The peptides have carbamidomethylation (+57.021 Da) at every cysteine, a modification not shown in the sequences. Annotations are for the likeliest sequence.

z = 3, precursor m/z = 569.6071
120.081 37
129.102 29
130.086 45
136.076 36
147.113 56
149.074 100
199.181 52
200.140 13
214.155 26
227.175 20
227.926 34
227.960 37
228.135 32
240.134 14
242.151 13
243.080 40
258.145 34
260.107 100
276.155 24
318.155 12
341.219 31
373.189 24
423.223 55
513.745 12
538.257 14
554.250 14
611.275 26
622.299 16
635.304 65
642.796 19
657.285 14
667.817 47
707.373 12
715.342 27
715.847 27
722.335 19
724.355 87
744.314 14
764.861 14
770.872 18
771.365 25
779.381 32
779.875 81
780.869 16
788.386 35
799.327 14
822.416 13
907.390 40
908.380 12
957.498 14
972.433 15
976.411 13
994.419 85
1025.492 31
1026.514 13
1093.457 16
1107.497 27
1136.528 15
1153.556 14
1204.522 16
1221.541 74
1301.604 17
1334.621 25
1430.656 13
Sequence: no peptide assigned

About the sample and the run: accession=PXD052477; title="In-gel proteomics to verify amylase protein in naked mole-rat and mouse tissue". Species in the dataset: Mus musculus and Heterocephalus glaber. The enzyme used for digestion was trypsin. Acquisition details: instrument Orbitrap Exploris 480, fragmentation HCD.